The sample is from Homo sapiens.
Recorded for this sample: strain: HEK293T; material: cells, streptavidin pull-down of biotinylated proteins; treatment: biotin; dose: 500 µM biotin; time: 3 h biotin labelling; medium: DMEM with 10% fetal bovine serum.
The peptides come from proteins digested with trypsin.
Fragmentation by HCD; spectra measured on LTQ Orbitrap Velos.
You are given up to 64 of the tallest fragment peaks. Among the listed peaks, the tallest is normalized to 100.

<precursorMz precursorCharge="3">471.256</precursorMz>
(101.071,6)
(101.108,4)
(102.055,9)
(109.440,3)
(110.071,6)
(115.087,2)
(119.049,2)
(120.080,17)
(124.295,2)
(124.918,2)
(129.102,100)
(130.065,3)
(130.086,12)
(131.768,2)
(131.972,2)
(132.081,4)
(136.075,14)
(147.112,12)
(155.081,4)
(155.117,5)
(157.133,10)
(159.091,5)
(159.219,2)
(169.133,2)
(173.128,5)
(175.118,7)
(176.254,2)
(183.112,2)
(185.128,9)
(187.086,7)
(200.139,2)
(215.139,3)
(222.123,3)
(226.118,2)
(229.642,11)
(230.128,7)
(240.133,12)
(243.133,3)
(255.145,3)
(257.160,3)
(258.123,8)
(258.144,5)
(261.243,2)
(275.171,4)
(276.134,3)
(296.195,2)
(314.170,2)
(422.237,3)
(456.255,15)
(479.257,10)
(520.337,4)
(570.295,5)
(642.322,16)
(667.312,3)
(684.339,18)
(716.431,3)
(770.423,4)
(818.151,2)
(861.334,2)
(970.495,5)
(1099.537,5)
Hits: {"KALEAEKYGFQK": "99%"}
Modifications: none; Chemical formula: C65H102N16O19; Explained intensity: 53%; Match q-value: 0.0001; Protein match: Pleckstrin homology domain-containing family A member 5 (PLEKHA5, Q9HAU0); Species: Homo sapiens
Ions assigned: 147.112 (y1); 275.171 (y2); 422.237 (y3); 479.257 (y4); 240.133 (y4²⁺); 970.495 (y8); 1099.537 (y9); 200.139 (b2); 129.102 (y1-H2O); 130.086 (y1-NH3); 257.160 (y2-H2O); 258.144 (y2-NH3); 183.112 (b2-NH3); 296.195 (b3-NH3); 101.108 (a1); 314.170 (int. ALE); 101.071 (Q immonium); 102.055 (E immonium); 120.080 (F immonium); 136.075 (Y immonium)